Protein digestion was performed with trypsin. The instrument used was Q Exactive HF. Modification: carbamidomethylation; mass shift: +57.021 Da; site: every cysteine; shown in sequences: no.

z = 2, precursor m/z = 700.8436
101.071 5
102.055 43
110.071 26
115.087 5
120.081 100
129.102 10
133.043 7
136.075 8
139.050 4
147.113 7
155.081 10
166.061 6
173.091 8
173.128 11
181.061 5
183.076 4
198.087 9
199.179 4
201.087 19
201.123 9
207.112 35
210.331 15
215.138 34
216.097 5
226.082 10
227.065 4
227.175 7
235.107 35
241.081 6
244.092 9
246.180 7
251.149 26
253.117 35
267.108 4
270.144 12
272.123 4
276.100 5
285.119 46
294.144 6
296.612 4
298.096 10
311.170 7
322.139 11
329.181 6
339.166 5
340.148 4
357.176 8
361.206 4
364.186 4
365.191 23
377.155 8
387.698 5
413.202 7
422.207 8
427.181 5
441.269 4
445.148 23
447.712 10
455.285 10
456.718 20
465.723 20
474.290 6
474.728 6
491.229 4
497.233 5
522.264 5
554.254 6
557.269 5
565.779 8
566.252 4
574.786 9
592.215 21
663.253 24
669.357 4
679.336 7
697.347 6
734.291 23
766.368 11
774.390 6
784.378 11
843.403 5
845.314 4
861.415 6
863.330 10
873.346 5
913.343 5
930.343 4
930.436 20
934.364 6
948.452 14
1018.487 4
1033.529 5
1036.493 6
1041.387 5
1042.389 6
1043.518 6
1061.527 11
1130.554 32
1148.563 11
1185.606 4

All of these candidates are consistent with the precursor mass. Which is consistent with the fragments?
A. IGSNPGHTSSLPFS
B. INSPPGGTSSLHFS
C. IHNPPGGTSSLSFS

The answer is IHNPPGGTSSLSFS, option C. Number of matched b and y ions: 3 for A, 3 for B and 13 for C.

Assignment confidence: 99%
Fragment assignments:
110.071: imm. H
120.081: imm. F
198.087: internal GGT-H2O
216.097: internal GGT
235.107: y2-H2O
251.149: b2
253.117: y2
322.139: y3-H2O
340.148: y3
365.191: b3
387.698: b8++
422.207: b9-H2O++
465.723: b10-H2O++
474.728: b10++
497.233: internal PPGGTS
565.779: b12-H2O++
574.786: b12++
774.390: b8
843.403: b9-H2O
861.415: b9
930.436: b10-H2O
948.452: b10
1018.487: y11-H2O
1036.493: y11
1043.518: b11-H2O
1061.527: b11
1130.554: b12-H2O
1148.563: b12